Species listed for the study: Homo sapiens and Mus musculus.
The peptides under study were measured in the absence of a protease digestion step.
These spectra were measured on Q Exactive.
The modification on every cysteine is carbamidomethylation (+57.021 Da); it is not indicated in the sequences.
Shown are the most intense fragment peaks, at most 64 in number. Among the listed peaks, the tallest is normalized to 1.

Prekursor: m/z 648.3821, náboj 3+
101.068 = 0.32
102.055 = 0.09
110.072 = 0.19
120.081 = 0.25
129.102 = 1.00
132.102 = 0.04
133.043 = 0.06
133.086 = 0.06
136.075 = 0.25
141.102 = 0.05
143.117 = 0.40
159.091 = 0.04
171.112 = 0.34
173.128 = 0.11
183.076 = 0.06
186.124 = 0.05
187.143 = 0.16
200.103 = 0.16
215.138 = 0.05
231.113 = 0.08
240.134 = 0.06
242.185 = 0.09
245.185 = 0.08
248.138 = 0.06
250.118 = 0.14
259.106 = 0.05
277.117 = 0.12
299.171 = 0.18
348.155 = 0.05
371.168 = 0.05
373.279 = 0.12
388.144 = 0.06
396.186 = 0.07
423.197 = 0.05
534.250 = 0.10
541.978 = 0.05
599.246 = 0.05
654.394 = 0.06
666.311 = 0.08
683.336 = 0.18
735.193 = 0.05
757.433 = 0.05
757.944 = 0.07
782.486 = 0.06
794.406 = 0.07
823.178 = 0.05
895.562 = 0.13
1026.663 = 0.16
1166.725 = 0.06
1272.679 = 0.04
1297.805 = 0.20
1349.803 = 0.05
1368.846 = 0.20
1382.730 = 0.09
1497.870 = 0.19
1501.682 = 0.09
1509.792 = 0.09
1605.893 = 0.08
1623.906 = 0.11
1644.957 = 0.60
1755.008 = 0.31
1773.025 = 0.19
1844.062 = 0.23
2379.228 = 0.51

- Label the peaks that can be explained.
  y(1)	132.102
y(2)	245.185
y(3)	373.279
y(3)^2	187.143
y(9)	1026.663
y(12)	1297.805
y(13)	1368.846
y(15)	1644.957
y(16)	1773.025
y(17)	1844.062
b(2)	171.112
b(3)	299.171
y(16)-H2O	1755.008
a(2)	143.117
int FEA	348.155
Imm-E	102.055
Imm-F	120.081

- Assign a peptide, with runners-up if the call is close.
  VAQFEASALGKQLNLKLL
Estimated confidence: 99%
Lower-ranked matches: n/a

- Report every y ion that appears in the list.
  y1, y2, y3, y9, y12, y13, y15, y16 and y17.